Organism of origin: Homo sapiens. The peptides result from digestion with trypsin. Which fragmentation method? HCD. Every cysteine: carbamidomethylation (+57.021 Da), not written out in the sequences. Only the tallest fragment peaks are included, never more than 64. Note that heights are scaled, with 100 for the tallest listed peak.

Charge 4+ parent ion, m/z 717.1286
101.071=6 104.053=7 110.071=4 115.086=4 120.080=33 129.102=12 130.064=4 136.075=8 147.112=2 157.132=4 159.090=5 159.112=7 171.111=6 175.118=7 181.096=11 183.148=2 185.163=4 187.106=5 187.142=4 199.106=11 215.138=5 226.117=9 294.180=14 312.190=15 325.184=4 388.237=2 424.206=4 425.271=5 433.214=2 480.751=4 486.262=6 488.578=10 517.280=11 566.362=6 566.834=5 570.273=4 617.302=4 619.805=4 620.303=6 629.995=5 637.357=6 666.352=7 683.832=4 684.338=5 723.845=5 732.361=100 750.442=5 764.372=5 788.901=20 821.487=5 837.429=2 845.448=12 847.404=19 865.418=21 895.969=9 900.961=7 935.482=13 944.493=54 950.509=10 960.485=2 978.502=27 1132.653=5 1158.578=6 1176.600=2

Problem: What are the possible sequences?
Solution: SRLEMFTLPTLLPQVSTTFADERGR, 0.99

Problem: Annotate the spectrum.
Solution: 101.071 immonium Q, 104.053 immonium M, 120.080 immonium F, 159.112 int VS-CO, 171.111 int PT-CO, 175.118 y1, 181.096 int PT-H2O, 187.106 int VS, 187.142 int TL-CO, 199.106 int PT, 215.138 int TL, 226.117 int PQ, 294.180 int TLP-H2O, 312.190 int TLP, 325.184 int PQV, 388.237 y3, 424.206 b7-H2O²⁺, 425.271 int LPTL, 433.214 b7²⁺, 480.751 b8-H2O²⁺, 486.262 b4, 488.578 y13³⁺, 517.280 y4, 570.273 y10²⁺, 617.302 b5, 619.805 y11²⁺, 629.995 y17³⁺, 683.832 y12²⁺, 684.338 y12²⁺ iso1, 723.845 y13-NH3²⁺, 732.361 y13²⁺, 764.372 b6, 788.901 y14²⁺, 837.429 a7, 845.448 y15²⁺, 847.404 b7-H2O, 865.418 b7, 895.969 y16²⁺, 935.482 y17-H2O²⁺, 944.493 y17²⁺, 950.509 a8, 960.485 b8-H2O, 978.502 b8, 1158.578 b10-H2O, 1176.600 b10

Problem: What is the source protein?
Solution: Cilia- and flagella-associated protein 43 (CFAP43, Q8NDM7), residues 549 to 573.

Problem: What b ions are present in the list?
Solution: b4, b5, b6, b7, b8 and b10.

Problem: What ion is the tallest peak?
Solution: m/z 732.361 is due to y13²⁺, that is, the last 13 residues (PQVSTTFADERGR), charge 2+.